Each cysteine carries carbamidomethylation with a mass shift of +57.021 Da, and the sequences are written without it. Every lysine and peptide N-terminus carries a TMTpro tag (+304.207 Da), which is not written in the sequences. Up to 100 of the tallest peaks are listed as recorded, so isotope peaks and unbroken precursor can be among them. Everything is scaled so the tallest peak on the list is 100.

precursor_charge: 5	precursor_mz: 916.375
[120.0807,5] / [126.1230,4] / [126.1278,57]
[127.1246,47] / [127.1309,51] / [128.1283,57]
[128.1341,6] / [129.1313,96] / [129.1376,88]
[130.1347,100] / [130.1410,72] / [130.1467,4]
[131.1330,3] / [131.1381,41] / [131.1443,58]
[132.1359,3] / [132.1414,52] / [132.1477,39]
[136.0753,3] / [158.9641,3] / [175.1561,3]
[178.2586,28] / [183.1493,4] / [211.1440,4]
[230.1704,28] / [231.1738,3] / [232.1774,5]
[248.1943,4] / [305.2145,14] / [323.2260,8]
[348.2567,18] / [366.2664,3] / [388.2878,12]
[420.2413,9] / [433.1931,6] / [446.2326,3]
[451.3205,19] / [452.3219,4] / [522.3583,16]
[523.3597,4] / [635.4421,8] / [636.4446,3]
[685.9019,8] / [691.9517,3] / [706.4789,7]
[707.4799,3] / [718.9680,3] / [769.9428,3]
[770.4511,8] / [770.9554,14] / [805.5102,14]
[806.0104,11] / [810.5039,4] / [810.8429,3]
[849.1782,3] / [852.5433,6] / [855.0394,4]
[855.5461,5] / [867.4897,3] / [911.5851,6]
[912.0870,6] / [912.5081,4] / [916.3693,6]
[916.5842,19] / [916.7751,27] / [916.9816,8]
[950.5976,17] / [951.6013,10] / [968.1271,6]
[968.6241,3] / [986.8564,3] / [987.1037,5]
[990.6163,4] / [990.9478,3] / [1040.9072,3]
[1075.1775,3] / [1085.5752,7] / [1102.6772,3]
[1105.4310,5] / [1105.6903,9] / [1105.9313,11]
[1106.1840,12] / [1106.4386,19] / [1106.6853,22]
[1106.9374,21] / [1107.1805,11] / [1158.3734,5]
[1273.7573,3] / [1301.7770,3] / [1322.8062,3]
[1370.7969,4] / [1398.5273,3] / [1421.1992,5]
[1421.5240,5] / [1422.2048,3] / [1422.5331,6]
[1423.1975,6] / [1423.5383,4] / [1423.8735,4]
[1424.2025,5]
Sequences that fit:
1) DKPLKDVIIVDSGKIEVEKPFAIAK, confident, 99%
PTMs: only the fixed ones; Formula: C175[13C]42H364N36[15N]12O55; Backbone bonds with an ion: 13 of 24; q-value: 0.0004; Organism: Mus musculus; Precursor neutral mass: 4576.839 Da
Interpreted peaks:
mz,ion
451.3205,y1
522.3583,y2
635.4421,y3
706.4789,y4
950.5976,y6
691.9517,y7^2
810.5039,y14^3
420.2413,b1
852.5433,b2
805.5102,b6^2
855.0394,b7^2
911.5851,b8^2
968.1271,b9^2
1075.1775,b11^2
916.3693,p^5
120.0807,imm. F
305.2145,tag ion
126.1230,reporter ion
126.1278,reporter ion
127.1246,reporter ion
127.1309,reporter ion
128.1283,reporter ion
128.1341,reporter ion
129.1313,reporter ion
129.1376,reporter ion
130.1347,reporter ion
130.1410,reporter ion
130.1467,reporter ion
131.1330,reporter ion
131.1381,reporter ion
131.1443,reporter ion
132.1359,reporter ion
132.1414,reporter ion
132.1477,reporter ion
452.3219,y1 M+1
523.3597,y2 M+1
636.4446,y3 M+1
707.4799,y4 M+1
806.0104,b6^2 M+1
810.8429,y14^3 M+1
855.5461,b7^2 M+1
912.0870,b8^2 M+1
951.6013,y6 M+1
968.6241,b9^2 M+1

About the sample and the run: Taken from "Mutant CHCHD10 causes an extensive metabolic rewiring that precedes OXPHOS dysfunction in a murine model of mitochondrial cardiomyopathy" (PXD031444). Organism(s): Mus musculus. Conditions of this sample: material: heart. Proteins were proteolysed with trypsin. Acquisition: HCD on Orbitrap Fusion Lumos.